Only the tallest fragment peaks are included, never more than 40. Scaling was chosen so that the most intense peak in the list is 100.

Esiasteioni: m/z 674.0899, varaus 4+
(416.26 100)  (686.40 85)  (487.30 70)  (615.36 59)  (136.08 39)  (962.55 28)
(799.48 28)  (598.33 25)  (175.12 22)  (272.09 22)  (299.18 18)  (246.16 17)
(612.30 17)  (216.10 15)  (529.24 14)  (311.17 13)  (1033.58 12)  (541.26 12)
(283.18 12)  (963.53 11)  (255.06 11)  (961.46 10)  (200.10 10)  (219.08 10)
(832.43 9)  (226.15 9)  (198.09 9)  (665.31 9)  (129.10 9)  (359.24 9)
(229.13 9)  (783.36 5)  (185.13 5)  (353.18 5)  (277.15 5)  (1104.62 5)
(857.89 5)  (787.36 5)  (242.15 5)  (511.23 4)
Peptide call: GGTLSMPKDEAANGLM[Oxidation]AAYLAQAGLAR
Certainty: 98%
PTMs: oxidation on M16 | Calculated mass: 2692.3313 Da | Intensity explained: 85% | Residues whose order the peaks leave open: G1-T3, L4-K8, D9-G14, L15-M16
Fragment ions:
- y4, 416.26
- y7, 686.40
- y5, 487.30
- y6, 615.36
- immonium Y, 136.08
- y9, 962.55
- y8, 799.48
- y6-NH3, 598.33
- y1, 175.12
- y2, 246.16
- internal-PKDEAA, 612.30
- b3, 216.10
- b6-H2O, 529.24
- b4-H2O, 311.17
- y10, 1033.58
- internal-PKDEA, 541.26
- y19²⁺, 961.46
- internal-AQ, 200.10
- internal-SM, 219.08
- internal-PK, 226.15
- b3-H2O, 198.09
- b14²⁺, 665.31
- y3, 359.24
- y2-NH3, 229.13
- internal-LA, 185.13
- internal-YL, 277.15
- y11, 1104.62
- b18-NH3²⁺, 857.89
- internal-AGL, 242.15

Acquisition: Source species: Homo sapiens. Proteolytic enzyme: trypsin. For these spectra the fragmentation method was HCD.